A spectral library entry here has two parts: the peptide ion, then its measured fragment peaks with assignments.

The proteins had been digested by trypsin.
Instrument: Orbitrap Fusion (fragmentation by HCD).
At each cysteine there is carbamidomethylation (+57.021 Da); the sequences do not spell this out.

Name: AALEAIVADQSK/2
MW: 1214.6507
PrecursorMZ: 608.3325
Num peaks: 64
115.09 19 a2
131.12 13
136.07 11
143.08 28 b2
147.11 10 y1
157.13 59 int. AL-CO
173.45 26
182.08 10
185.13 46 int. AL
201.12 9
211.14 22
215.14 22 int. LE-CO
234.14 10 y2
235.11 8
240.10 40
242.15 20
243.13 49 int. LE
253.12 8
256.16 53 b3
258.11 41
272.12 9
306.14 12
311.17 11
314.17 50 int. ALE
314.21 12
325.15 8
327.20 8
339.17 11
343.16 16
345.18 8 y3-NH3
357.21 10 a4
362.20 18 y3
385.21 33 b4
411.22 9
428.25 12 a5
430.73 20
438.23 8 b5-H2O
456.24 35 b5
459.25 10
464.25 10
477.23 27 y4
486.27 14
548.27 63 y5
560.99 9
561.33 11
562.00 11
562.33 13
562.66 8
569.33 14 b6
583.29 8
647.33 100 y6
760.42 55 y7
790.42 12
831.45 65 y8
860.45 50
905.40 11
960.50 43 y9
961.50 46 y9 13C
964.51 23 b10-H2O
1034.44 13
1037.45 10
1073.58 8 y10
1074.58 11 y10 13C
1164.56 9
Reliability: confident

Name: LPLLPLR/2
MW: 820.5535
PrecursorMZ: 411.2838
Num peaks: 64
88.10 4
89.06 5
98.06 3
102.05 2
104.05 1
110.07 3
111.04 3
112.09 2 R-NH3 immonium
120.08 13
126.05 2
129.10 6
130.09 2
133.09 8
136.08 4
143.12 2
147.11 2
155.07 2
156.08 2
157.13 1
158.09 2 y1-NH3
166.09 2
171.11 2
173.45 5
175.12 25 y1
177.11 1
183.15 98 a2
185.13 2
187.14 2
193.13 1 b2-H2O
197.13 1
199.10 2
199.18 16 int. LL-CO
201.12 3
201.19 3
211.14 100 b2
217.13 11
227.17 13 int. LL
229.12 2
229.18 2
241.66 2
244.17 2
245.13 7
255.14 2
263.14 42
272.17 3
288.20 2 y2
306.22 1 y5^2+
324.23 27 b3
354.74 71 y6^2+
367.24 3 y3-H2O
368.23 11 y3-NH3
385.26 91 y3
409.32 2 a4
437.31 2 b4
481.31 2 y4-NH3
482.31 13
498.34 87 y4
595.39 4
597.40 3
611.42 86 y5
691.45 1 y6-NH3
705.35 1
708.47 41 y6
710.48 25
Reliability: confident

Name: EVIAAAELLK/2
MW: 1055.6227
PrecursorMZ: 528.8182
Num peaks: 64
102.05 3 a1
110.07 3
115.05 3
120.08 38
129.07 5
129.10 4 y1-H2O
132.08 7
136.08 62
143.12 5
147.11 5 y1
157.13 7
165.05 26
171.11 4
173.45 6
175.12 4
182.08 100
183.11 9
185.13 6
193.10 19
199.18 4
200.14 4
201.12 29 a2
205.10 7
211.11 5 b2-H2O
213.16 3
215.10 3
226.08 8
229.12 15 b2
239.10 48
243.11 29
257.12 4
260.20 4 y2
262.12 7
274.12 3
277.10 14
296.12 20
296.20 4
324.19 10 b3-H2O
333.16 4
338.18 10
356.19 10
362.18 3
370.21 3
395.23 5 b4-H2O
404.19 4
410.20 4
413.21 5
443.19 11
456.25 4
481.24 3
484.25 3
507.22 3
524.25 3
537.28 3
573.36 9 y5
575.37 3
578.26 5
594.30 3
595.28 10
612.31 12
644.40 17 y6
715.43 25 y7
828.52 14 y8
856.40 3
Reliability: confident